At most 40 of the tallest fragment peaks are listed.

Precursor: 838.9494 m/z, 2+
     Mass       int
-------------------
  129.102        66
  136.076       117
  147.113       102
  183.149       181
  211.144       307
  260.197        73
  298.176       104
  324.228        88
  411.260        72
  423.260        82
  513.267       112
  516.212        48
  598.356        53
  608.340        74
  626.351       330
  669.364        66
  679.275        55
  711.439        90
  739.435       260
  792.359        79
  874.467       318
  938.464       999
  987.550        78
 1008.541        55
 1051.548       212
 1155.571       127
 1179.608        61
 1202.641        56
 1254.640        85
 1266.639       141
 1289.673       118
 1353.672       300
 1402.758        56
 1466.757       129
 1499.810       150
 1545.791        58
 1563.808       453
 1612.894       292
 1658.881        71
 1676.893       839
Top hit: IPLSSQLPGDM(ox)VYIK, 99%
Modified residues: oxidation on M11; Formula: C76H125N17O23S; Error: -0.7 ppm; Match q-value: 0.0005; Measured neutral mass: 1675.884 Da; Stretches of unproven order: P8-D10
What each peak is:
| m/z | ion |
|---|---|
| 129.102 | y1-H2O |
| 136.076 | imm(Y) |
| 147.113 | y1 |
| 183.149 | a2 |
| 211.144 | b2 |
| 260.197 | y2 |
| 298.176 | internal PLS |
| 324.228 | b3 |
| 411.260 | b4 |
| 423.260 | y3 |
| 513.267 | internal PLSSQ |
| 516.212 | internal PGDM(ox)V |
| 598.356 | a6 |
| 608.340 | b6-H2O |
| 626.351 | b6 |
| 669.364 | y5 |
| 679.275 | internal PGDM(ox)VY |
| 711.439 | a7 |
| 739.435 | b7 |
| 874.467 | y8-CH4SO |
| 938.464 | y8 |
| 987.550 | y9-CH4SO |
| 1008.541 | b10 |
| 1051.548 | y9 |
| 1155.571 | b11 |
| 1179.608 | y10 |
| 1202.641 | y11-CH4SO |
| 1254.640 | b12 |
| 1266.639 | y11 |
| 1289.673 | y12-CH4SO |
| 1353.672 | y12 |
| 1402.758 | y13-CH4SO |
| 1466.757 | y13 |
| 1499.810 | y14-CH4SO |
| 1545.791 | y14-H2O |
| 1563.808 | y14 |
| 1676.893 | prec |

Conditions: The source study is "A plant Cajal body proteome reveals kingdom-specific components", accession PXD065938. This sample is of Nicotiana benthamiana origin. Formaldehyde-fixed leaves; FANS then FAPS of CoilinA-GFP particles, ultracentrifugation; or TurboID biotin labelling with streptavidin enrichment. SDS-PAGE in-gel digestion, C18 StageTips; nanoLC-MS/MS on Exploris 480 (top20 HCD) or Q Exactive HF (top7). Experimental condition: material: leaf nuclear fractions and isolated Cajal bodies; extract: fluorescence-activated sorted nuclei and particles, crosslink reversed; method: label-free, Orbitrap Exploris 480, top20 HCD; pooled peak list. Digested with trypsin. Fragment peaks have been charge-reduced to 1+ wherever their charge could be determined.